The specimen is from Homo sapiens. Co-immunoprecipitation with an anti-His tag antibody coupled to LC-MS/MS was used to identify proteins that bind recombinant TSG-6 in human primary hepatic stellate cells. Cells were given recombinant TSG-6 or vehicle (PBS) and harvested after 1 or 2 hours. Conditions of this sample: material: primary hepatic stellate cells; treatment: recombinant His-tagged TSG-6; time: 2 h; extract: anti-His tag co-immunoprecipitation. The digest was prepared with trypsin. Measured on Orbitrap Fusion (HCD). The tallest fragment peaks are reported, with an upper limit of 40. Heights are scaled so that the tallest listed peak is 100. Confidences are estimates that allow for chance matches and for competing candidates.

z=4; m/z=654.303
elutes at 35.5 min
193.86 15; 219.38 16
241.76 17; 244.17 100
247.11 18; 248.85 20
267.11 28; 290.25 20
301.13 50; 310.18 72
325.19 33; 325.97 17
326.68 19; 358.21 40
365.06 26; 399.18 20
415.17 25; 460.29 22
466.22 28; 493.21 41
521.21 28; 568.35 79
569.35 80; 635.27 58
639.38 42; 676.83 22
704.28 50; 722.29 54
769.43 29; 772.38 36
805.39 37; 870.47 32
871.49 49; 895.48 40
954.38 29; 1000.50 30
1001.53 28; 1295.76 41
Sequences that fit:
- HYGYNSYSVSNSEKDIM[+15.9949]AEIYK | highly likely, 90%
Elemental formula: C115H168N28O40S
Calculated monoisotopic mass: 2613.1693 Da
Observed mass: 2613.183 Da
Annotated peaks: 301.13 [b2] | 310.18 [y2] | 521.21 [b4] | 635.27 [b5] | 704.28 [b6-H2O] | 722.29 [b6] | 772.38 [y13 2+] | 954.38 [b8-H2O]